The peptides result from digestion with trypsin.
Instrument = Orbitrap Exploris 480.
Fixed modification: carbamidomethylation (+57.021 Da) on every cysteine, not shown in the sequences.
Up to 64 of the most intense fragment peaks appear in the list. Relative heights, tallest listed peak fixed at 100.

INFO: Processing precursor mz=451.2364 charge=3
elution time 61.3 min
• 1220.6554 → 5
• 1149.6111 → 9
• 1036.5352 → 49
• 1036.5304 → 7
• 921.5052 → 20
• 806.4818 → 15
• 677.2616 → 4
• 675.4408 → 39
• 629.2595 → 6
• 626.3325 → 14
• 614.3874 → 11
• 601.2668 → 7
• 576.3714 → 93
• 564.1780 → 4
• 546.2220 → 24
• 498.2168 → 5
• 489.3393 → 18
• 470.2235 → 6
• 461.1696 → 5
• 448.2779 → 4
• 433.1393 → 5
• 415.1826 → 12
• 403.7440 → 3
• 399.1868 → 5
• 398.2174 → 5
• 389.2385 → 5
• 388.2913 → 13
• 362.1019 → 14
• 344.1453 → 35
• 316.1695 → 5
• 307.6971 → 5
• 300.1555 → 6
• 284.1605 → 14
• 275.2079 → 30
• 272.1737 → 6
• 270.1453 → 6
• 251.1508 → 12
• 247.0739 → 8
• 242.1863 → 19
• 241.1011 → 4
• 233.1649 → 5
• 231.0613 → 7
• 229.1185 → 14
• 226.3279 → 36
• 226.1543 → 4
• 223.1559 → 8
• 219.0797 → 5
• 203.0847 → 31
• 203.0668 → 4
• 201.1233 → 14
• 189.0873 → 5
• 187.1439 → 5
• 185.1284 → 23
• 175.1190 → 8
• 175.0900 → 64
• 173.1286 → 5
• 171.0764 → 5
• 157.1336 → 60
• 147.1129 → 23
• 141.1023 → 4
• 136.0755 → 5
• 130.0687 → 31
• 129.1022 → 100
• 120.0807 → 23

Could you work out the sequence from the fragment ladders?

Precursor: m/z 451.2364; charge: 3+; neutral mass: 1350.687 Da.

y series, read from the C-terminus, beginning at water plus a proton (19.018):
y1 147.1129: +128.0951 = K
y2 275.2079: +128.0950 = K
y3 388.2913: +113.0834 = L/I
y4 489.3393: +101.0480 = T
y5 576.3714: +87.0321 = S
y6 675.4408: +99.0694 = V
y7 806.4818: +131.0410 = M
y8 921.5052: +115.0234 = D
y9 1036.5352: +115.0300 = D
y10 1149.6111: +113.0759 = L/I
y11 1220.6554: +71.0443 = A
Whole peptide (MH+) minus the last y ion: 131.04 = M

Take a proton (1.007) as the start and read the b series from the N-terminus:
b2 203.0847: +202.0774 = a gap, perhaps A + M, or D + S, or T + T
b3 316.1695: +113.0848 = L/I
b5 546.2220: +230.0525 = maybe D + D
b6 677.2616: +131.0396 = M

Spectrum assigned to MALDDMVSTLKK (calc. 1350.689 Da). Caveat: nothing in these steps tells L from I.

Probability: 99%
Marked peaks:
y1-H2O 129.1022
y1 147.1129
int. AL-CO 157.1336
int. ST-H2O 171.0764
a2 175.0900
int. AL 185.1284
int. ST 189.0873
int. LD-CO 201.1233
int. DD-CO 203.0668
b2 203.0847
int. DM-CO 219.0797
int. LD 229.1185
int. DD 231.0613
int. LK 242.1863
int. DM 247.0739
y2 275.2079
int. ALD 300.1555
b3 316.1695
int. LDD 344.1453
int. DDM 362.1019
y3 388.2913
y7 2+ 403.7440
int. ALDD 415.1826
int. DDMV 461.1696
y4 489.3393
b5 546.2220
y5 576.3714
y6 675.4408
b6 677.2616
y7 806.4818
y8 921.5052
y9 1036.5352
y10 1149.6111
y11 1220.6554